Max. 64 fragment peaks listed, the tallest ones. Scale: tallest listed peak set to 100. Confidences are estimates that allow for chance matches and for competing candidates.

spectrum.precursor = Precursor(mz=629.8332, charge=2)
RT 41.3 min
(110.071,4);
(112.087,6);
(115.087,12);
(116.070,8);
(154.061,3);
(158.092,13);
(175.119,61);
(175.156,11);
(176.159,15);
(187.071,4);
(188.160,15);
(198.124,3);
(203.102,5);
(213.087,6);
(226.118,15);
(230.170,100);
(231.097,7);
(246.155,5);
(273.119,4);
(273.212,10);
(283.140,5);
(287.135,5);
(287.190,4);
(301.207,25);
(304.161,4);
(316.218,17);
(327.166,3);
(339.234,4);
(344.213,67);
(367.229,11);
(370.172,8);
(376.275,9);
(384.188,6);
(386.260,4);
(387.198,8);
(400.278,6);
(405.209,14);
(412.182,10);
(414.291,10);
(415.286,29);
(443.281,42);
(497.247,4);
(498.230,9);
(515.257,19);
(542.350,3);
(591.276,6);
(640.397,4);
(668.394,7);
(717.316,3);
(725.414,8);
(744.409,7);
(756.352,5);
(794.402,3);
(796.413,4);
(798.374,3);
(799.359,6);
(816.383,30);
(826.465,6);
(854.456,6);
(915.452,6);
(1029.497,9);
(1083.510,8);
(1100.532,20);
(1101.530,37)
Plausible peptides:
1. (tmt)-NVPQGETER, 99%
Formula: C49[13C]4H88N15[15N]O19
Bonds covered: 7 of 8
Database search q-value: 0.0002
Protein: E3 ubiquitin-protein ligase RBBP6 (RBBP6, Q7Z6E9)
Protein positions: 785-793
Species: Homo sapiens
Neutral mass: 1257.652 Da
Peak annotations:
175.119 → y1 +R
304.161 → y2 +E
405.209 → y3 +T
591.276 → y5 +GE
816.383 → y7 +PQ
915.452 → y8 +V
344.213 → b1 +(tmt)-N
443.281 → b2 +V
668.394 → b4 +PQ
725.414 → b5 +G
854.456 → b6 +E
158.092 → y1-NH3
287.135 → y2-NH3
387.198 → y3-H2O
798.374 → y7-H2O
799.359 → y7-NH3
316.218 → a1
415.286 → a2
640.397 → a4
826.465 → a6
187.071 → internal-GE
198.124 → internal-PQ-CO
203.102 → internal-ET-CO
213.087 → internal-ET-H2O
226.118 → internal-PQ
231.097 → internal-ET
283.140 → internal-PQG
412.182 → internal-PQGE
112.087 → immonium R-NH3
230.170 → whole tag

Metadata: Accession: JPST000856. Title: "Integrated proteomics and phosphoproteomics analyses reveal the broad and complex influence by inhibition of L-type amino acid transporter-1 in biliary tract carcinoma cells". Taxon: Homo sapiens. Proteins were subjected to digestion with trypsin. The spectra were recorded on Q Exactive.